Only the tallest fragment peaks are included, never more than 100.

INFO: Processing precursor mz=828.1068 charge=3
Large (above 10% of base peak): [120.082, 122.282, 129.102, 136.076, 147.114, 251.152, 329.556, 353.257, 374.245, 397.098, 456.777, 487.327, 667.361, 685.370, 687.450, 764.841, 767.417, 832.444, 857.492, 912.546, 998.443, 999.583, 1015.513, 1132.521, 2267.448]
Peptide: IHSSFLFNSYSSLSPQSILNLK (prob. 0.90)
Elemental formula: C114H176N28O34
Monoisotopic mass: 2481.2904 Da
Error: +3.3 ppm
Neutral mass: 2481.299 Da
Residues the ladder does not order: I1-H2, S3-L6, N8-L13, P15-Q16, S17-I18, N20-L21
Identified fragments: imm. Y = 136.076 | y8 = 912.546 | imm. F = 120.082 | y9 = 999.583 | y6 = 687.450 | b6 = 685.370 | b7 = 832.444 | y1-H2O = 129.102 | y3 = 374.245 | b2 = 251.152 | y1 = 147.114 | y8++ = 456.777 | y4 = 487.327 | b6-H2O = 667.361 | b9-H2O = 1015.513

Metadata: Source species: Saccharomyces cerevisiae. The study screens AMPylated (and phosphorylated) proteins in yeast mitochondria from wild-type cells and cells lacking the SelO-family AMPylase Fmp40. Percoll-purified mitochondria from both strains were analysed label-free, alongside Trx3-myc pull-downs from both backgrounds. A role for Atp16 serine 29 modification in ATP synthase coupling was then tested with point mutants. Sample conditions: material: mitochondria; genotype: wild type; method: Orbitrap Exploris 480, DDA positive mode. The enzyme used for digestion was trypsin. The experiment used HCD for fragmentation.